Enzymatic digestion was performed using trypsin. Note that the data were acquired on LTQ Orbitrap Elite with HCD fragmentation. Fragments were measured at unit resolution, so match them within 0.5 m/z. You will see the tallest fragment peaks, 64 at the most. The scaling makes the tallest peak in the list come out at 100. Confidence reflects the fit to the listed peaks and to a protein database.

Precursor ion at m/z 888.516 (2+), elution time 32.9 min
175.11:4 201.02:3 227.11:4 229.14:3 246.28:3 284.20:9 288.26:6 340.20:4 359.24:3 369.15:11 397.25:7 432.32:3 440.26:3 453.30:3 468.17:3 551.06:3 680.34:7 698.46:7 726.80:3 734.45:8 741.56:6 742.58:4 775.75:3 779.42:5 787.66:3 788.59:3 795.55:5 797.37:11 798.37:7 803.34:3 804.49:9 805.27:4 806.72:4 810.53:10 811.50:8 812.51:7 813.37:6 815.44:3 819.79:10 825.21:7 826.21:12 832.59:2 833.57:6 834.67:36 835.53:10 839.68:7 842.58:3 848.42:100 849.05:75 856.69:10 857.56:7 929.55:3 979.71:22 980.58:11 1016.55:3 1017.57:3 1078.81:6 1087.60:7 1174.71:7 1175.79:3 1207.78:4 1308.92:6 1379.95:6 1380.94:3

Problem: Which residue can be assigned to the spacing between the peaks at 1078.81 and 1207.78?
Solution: The gap amounts to 128.97; the matching residue is glutamate (E) at residue mass 129.04.

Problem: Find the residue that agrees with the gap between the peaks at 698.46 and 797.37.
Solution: The observed gap, 98.91, agrees with the residue mass of valine (V), 99.07.

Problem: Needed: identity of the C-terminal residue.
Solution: That is lysine (K).

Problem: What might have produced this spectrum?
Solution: PEGIATEVPAPNKIIVK
Probability correct: 99%

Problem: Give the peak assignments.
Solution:
- y(2), 246.28
- y(3), 359.24
- y(9), 979.71
- y(10), 1078.81
- y(11), 1207.78
- y(12), 1308.92
- y(13), 1379.95
- y(15)++, 775.75
- b(2), 227.11
- b(3), 284.20
- b(4), 397.25
- b(5), 468.17
- b(7), 698.46
- b(8), 797.37
- y(2)-NH3, 229.14
- b(7)-H2O, 680.34
- b(8)-H2O, 779.42
- a(4), 369.15
- a(5), 440.26
- b(8) isotope, 798.37
- y(9) isotope, 980.58
- y(13) isotope, 1380.94

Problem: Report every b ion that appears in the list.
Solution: b2, b3, b4, b5, b7 and b8.

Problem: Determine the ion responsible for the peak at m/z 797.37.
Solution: Peak m/z 797.37 -> b(8): the first 8 residues (PEGIATEV), charge 1+.